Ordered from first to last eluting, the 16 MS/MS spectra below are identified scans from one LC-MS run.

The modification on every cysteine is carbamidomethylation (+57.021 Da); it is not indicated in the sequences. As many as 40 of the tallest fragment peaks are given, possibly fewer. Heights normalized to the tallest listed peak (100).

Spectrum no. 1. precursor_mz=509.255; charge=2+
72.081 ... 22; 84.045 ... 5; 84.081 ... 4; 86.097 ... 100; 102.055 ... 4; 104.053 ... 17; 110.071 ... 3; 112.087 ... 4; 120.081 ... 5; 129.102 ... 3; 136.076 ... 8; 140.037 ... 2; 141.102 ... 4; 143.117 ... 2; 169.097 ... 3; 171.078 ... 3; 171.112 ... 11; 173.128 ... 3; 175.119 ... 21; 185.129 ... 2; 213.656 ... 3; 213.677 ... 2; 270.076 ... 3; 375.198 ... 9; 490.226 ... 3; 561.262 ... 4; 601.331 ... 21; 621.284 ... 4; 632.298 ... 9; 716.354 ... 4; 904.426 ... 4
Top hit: LGMDPTEVR 0.99
Assigned peaks: 86.10 Imm-L/I; 72.08 Imm-V; 601.33 y_5; 175.12 y_1; 104.05 Imm-M; 171.11 b_2; 84.05 Imm-E-H2O; 904.43 y_8; 112.09 Imm-R-NH3; 716.35 y_6; 102.06 Imm-E; 143.12 a_2

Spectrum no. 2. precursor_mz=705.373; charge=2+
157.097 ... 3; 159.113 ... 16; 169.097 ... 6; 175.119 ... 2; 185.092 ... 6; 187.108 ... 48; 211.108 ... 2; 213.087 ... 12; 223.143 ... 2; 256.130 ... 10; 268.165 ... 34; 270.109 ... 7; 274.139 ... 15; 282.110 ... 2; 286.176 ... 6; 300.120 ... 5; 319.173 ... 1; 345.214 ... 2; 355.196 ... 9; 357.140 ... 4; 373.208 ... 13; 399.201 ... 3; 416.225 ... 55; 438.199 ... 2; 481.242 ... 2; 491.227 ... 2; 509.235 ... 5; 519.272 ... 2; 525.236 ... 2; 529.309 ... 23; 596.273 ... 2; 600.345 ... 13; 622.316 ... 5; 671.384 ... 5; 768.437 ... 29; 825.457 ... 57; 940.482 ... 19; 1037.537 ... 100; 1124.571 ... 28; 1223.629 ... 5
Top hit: VSVSPDGPAALPSGR 0.99
Assigned peaks: 1037.54 y_11; 825.46 y_9; 416.23 y_4; 187.11 b_2; 268.17 b_3-H2O; 768.44 y_8; 1124.57 y_12; 529.31 y_5; 940.48 y_10; 159.11 a_2; 274.14 internal-SVS; 373.21 b_4; 600.35 y_6; 213.09 internal-PD; 256.13 internal-SVS-H2O; 355.20 b_4-H2O; 270.11 internal-PDG; 185.09 internal-SP; 169.10 b_2-H2O; 286.18 b_3; 671.38 y_7; 509.24 internal-PDGPAA; 300.12 internal-SPD; 1223.63 y_13; 357.14 internal-SPDG; 399.20 y_4-NH3; 157.10 internal-SP-CO; 175.12 y_1; 519.27 y_11++; 282.11 internal-SPD-H2O; 438.20 internal-PDGPA; 345.21 a_4; 319.17 y_3

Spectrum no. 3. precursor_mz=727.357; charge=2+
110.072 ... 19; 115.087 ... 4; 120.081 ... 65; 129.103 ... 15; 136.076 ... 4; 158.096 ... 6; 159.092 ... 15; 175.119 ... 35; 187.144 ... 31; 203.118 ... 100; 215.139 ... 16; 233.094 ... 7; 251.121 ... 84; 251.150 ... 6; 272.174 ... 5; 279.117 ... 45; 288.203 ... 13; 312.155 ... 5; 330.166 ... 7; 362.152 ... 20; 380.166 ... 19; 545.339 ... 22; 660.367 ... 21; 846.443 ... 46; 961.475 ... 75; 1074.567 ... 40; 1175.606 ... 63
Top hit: FMTLDWDEKIR 0.90
Assigned peaks: 251.12 a_2; 961.48 y_7; 120.08 Imm-F; 1175.61 y_9; 846.44 y_6; 279.12 b_2; 1074.57 y_8; 175.12 y_1; 187.14 internal-TL-CO; 545.34 y_4; 660.37 y_5; 362.15 b_3-H2O; 380.17 b_3; 215.14 internal-TL; 159.09 Imm-W; 288.20 y_2; 330.17 internal-TLD; 233.09 internal-MT; 312.16 internal-TLD-H2O

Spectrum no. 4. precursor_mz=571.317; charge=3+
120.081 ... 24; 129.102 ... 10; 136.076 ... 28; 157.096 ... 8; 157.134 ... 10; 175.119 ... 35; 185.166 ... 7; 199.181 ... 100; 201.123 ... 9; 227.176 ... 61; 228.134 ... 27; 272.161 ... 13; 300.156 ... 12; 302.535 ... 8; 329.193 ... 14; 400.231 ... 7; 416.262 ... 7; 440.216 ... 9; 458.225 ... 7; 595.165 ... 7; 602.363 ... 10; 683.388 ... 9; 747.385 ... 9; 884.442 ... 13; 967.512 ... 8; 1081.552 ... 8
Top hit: LLVGALNFHSLM(+15.99)APGR 0.90
Assigned peaks: 199.18 a_2; 227.18 b_2; 175.12 y_1; 228.13 internal-LN; 120.08 Imm-F; 329.19 y_3; 884.44 y_8; 129.10 internal-VG-CO; 747.39 y_7; 683.39 y_7-CH4SO; 201.12 internal-SL; 157.10 internal-VG; 1081.55 y_10-CH4SO; 967.51 y_9-CH4SO; 400.23 y_4

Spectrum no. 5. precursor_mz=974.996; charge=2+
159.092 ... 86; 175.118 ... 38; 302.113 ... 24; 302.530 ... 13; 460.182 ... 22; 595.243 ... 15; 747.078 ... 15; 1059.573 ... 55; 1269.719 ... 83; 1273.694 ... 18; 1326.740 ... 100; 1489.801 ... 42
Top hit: SAWDYGPLGTELKENIR 0.90
Assigned peaks: 1326.74 y_12; 159.09 Imm-W; 1269.72 y_11; 1059.57 y_9; 1489.80 y_13; 175.12 y_1; 302.11 internal-WD; 460.18 b_4

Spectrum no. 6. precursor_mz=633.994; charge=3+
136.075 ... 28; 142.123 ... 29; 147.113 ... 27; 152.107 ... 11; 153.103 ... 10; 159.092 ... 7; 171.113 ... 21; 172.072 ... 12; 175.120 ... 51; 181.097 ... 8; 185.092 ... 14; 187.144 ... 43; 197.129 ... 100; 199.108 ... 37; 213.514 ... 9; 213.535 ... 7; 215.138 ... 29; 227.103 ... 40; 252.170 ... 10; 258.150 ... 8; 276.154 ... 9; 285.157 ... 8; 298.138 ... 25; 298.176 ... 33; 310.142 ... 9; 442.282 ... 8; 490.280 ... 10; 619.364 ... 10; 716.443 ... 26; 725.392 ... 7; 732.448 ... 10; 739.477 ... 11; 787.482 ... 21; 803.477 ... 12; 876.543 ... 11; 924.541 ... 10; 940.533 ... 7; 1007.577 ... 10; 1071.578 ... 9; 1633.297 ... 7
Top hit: LTTPEASEM(+15.99)HALLALMR 0.90
Assigned peaks: 197.13 b_2-H2O; 175.12 y_1; 187.14 a_2; 227.10 internal-PE; 199.11 internal-TP; 298.18 b_3-H2O; 215.14 b_2; 716.44 y_6; 298.14 internal-PEA; 787.48 y_7; 171.11 internal-TP-CO; 924.54 y_8; 1007.58 y_9-CH4SO; 490.28 y_4; 1071.58 y_9; 181.10 internal-TP-H2O

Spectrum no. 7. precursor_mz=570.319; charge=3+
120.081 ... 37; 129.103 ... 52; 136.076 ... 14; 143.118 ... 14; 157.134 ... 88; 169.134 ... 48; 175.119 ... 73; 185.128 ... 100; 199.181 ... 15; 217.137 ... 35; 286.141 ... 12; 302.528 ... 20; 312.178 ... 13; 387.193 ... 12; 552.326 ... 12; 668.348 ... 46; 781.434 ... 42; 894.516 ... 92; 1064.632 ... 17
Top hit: IALMTDGILLNEIHR 0.99
Assigned peaks: 185.13 b_2; 894.52 y_7; 157.13 a_2; 175.12 y_1; 668.35 y_5; 781.43 y_6; 1064.63 y_9; 312.18 y_2; 286.14 internal-DGI

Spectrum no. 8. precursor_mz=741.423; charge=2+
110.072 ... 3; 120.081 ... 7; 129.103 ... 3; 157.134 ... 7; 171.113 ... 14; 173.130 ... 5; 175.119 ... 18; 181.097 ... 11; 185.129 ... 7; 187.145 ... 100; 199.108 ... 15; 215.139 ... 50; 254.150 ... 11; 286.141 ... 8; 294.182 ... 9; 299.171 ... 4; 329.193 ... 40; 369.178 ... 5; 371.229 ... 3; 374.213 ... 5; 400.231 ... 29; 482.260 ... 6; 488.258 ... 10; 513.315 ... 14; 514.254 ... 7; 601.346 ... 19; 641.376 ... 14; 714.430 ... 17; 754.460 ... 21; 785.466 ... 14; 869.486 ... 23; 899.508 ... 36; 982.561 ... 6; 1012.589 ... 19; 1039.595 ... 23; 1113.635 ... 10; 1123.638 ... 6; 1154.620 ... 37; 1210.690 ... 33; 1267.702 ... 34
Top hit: TIIDGLDLQIAPGR 0.99
Assigned peaks: 187.15 a_2; 215.14 b_2; 329.19 y_3; 1154.62 y_11; 1267.70 y_12; 400.23 y_4; 869.49 y_8; 1039.60 y_10; 754.46 y_7; 175.12 y_1; 641.38 y_6; 513.32 y_5; 171.11 internal-GL; 286.14 internal-IDG; 185.13 internal-IA; 157.13 internal-IA-CO; 482.26 b_5-H2O; 982.56 y_9
Looks chimeric with: ASLPTLNALINAGAR/2 at m/z 741.42, with 374.21 y_4; 488.26 y_5; 601.35 y_6; 714.43 y_7; 785.47 y_8; 899.51 y_9; 1012.59 y_10; 1113.64 y_11; 1210.69 y_12

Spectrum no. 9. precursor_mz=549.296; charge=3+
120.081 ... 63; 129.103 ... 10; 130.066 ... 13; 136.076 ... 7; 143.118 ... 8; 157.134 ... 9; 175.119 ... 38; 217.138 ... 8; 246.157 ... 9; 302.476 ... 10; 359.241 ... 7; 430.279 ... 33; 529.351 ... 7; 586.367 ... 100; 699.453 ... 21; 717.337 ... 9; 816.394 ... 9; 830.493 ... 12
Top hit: ALAM(+15.99)GADAVMLGVALAR 0.99
Assigned peaks: 586.37 y_6; 175.12 y_1; 430.28 y_4; 699.45 y_7; 830.49 y_8; 816.39 b_9; 157.13 a_2; 246.16 y_2; 359.24 y_3; 529.35 y_5

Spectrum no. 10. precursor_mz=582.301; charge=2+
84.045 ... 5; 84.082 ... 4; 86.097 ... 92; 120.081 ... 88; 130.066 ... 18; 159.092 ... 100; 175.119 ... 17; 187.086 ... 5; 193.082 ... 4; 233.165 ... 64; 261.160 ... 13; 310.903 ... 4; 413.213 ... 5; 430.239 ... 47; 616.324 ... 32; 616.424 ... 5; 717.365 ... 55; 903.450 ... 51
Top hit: FLWTWPASR 0.99
Assigned peaks: 159.09 Imm-W; 86.10 Imm-L/I; 120.08 Imm-F; 233.17 a_2; 717.37 y_6; 903.45 y_7; 430.24 y_4; 616.32 y_5; 175.12 y_1; 261.16 b_2; 413.21 y_4-NH3

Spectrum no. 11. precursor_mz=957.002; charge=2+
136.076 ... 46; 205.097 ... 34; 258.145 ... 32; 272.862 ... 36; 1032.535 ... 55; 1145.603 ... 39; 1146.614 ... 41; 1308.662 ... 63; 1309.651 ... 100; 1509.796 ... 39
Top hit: FGVTSLYLTEADDIQIK 0.90
Assigned peaks: 1308.66 y_11; 1032.54 y_9; 136.08 Imm-Y; 1146.61 y_10 isotope; 1145.60 y_10; 205.10 b_2; 258.15 internal-GVT

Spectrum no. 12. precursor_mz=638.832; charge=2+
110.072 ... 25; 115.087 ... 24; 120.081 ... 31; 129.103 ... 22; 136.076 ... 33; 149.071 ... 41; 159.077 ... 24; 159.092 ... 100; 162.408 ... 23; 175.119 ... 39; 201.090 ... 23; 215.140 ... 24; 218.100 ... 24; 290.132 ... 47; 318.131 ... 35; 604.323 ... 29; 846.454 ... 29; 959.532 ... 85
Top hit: WMLELGAIGMR 0.90
Assigned peaks: 159.09 Imm-W; 959.53 y_9; 290.13 a_2; 175.12 y_1; 318.13 b_2; 604.32 y_6; 846.45 y_8

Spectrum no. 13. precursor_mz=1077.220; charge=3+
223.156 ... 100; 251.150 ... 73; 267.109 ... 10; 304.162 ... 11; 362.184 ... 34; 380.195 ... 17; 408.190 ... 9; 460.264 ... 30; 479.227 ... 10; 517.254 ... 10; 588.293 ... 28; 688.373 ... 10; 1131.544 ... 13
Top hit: HIEHASEVVEVGQEVTVEILEVDLDRER 0.90
Assigned peaks: 223.16 a_2; 251.15 b_2; 362.18 b_3-H2O; 460.26 y_3; 588.29 b_5; 380.20 b_3; 1131.54 b_10; 304.16 y_2; 688.37 y_5; 517.25 b_4; 267.11 internal-EH

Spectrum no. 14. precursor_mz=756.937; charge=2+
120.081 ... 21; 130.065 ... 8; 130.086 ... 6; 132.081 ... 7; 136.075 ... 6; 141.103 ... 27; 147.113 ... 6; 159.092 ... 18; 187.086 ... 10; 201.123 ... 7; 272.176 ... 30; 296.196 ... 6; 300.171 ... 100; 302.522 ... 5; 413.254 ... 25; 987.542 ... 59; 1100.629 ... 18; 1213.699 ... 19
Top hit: LWIIPSELTEALK 0.90
Assigned peaks: 300.17 b_2; 987.54 y_9; 272.18 a_2; 413.25 b_3; 1213.70 y_11; 159.09 Imm-W; 1100.63 y_10; 147.11 y_1; 130.09 y_1-NH3

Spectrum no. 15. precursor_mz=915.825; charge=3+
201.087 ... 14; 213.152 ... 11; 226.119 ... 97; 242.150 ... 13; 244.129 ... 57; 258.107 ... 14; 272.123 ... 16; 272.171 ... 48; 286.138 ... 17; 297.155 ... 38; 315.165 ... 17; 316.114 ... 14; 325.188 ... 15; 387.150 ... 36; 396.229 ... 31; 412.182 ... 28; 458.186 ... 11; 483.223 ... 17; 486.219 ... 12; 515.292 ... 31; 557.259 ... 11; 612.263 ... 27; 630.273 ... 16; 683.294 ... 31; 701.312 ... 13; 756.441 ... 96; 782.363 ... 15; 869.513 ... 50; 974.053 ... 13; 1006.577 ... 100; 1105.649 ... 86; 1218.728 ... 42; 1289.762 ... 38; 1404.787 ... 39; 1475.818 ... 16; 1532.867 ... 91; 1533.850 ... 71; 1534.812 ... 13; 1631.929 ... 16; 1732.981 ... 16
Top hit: GSVADAEAVAAATVGADAIVHLGALGSVPR 0.99
Assigned peaks: 1006.58 y_10; 226.12 b_3-H2O; 756.44 y_8; 1532.87 y_16; 1105.65 y_11; 244.13 b_3; 869.51 y_9; 272.17 y_2; 1218.73 y_12; 1404.79 y_14; 1289.76 y_13; 297.16 b_4-H2O; 387.15 internal-ADAE; 515.29 y_5; 683.29 b_8-H2O; 412.18 b_5-H2O; 612.26 b_7-H2O; 286.14 internal-VAD; 315.17 b_4; 483.22 b_6-H2O; 630.27 b_7; 1475.82 y_15; 272.12 internal-AEA; 1732.98 y_18; 1631.93 y_17; 782.36 b_9-H2O; 201.09 internal-AE; 258.11 internal-ADA; 316.11 internal-DAE; 242.15 internal-AVA; 701.31 b_8

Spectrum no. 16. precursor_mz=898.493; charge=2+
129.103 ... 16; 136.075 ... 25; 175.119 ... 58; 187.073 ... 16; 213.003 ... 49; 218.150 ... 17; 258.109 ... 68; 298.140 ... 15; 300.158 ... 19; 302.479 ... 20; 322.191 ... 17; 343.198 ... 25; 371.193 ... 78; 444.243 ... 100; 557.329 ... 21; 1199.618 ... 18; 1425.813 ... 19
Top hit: ADAIILDLEDAVLPEAK 0.90
Assigned peaks: 444.24 y_4; 371.19 b_4; 258.11 b_3; 343.20 a_4; 557.33 y_5; 300.16 internal-DAI; 1199.62 y_11; 218.15 y_2; 129.10 y_1-H2O; 187.07 b_2; 298.14 internal-PEA

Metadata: The sample analysed here came from Microbacterium sp. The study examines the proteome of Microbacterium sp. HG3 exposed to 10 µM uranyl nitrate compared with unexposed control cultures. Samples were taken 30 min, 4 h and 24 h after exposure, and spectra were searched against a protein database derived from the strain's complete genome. Recorded for this sample: strain: HG3. Cleavage enzyme: trypsin. Spectra were acquired on Q Exactive HF.